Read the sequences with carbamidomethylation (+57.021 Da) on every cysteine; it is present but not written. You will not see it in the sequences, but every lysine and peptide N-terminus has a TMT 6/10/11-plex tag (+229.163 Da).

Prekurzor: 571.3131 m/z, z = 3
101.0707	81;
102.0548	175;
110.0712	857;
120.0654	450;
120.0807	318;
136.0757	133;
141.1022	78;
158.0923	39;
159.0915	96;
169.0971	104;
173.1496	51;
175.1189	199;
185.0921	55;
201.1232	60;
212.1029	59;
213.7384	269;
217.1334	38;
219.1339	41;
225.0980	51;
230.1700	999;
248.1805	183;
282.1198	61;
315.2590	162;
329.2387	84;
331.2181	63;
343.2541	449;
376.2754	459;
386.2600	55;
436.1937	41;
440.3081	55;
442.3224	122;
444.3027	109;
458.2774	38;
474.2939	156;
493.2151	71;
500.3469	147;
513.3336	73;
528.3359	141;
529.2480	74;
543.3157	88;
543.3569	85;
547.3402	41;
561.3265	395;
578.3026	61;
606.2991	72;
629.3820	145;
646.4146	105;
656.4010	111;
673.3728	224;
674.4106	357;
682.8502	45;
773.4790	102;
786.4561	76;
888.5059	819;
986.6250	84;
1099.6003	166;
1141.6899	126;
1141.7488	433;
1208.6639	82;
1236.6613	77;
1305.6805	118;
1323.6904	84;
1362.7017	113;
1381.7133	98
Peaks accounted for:
102.0548,y1-H2O
110.0712,immonium H
120.0654,y1
201.1232,y2-H2O
212.1029,PN internal
219.1339,y2
225.0980,HS internal
230.1700,cleaved tag
282.1198,HSG internal
315.2590,a1
343.2541,b1
436.1937,PNHS internal
474.2939,b2
493.2151,PNHSG internal
543.3157,b3-H2O
561.3265,b3
606.2991,PNHSGL internal
646.4146,a4
656.4010,b4-H2O
674.4106,b4
773.4790,b5
888.5059,b6
1099.6003,b8
1208.6639,a9
1236.6613,b9
1305.6805,b10-H2O
1323.6904,b10
1362.7017,b11-H2O
Proposed peptide: IMSLVDPNHSGLVT [near certain, 99%]
PTMs: only the fixed ones | Chemical formula: C72[13C]4H127N18[15N]O23S | Calculated monoisotopic mass: 1710.9177 Da | Bonds covered: 11 of 13 | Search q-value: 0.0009 | Measured neutral mass: 1710.917 Da | Peptide ends: one end was not made by the enzyme

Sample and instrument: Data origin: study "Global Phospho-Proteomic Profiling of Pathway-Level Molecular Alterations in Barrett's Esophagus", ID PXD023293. In terms of species, the sample is from Homo sapiens. Sample conditions: material: esophageal biopsy; multiplexed: Barrett's esophagus, paired adjacent normal and non-Barrett's control biopsies. The protein sample was treated with trypsin for digestion. MS used: Q Exactive HF-X. Charge deconvolution was applied to those fragments whose charge was readable.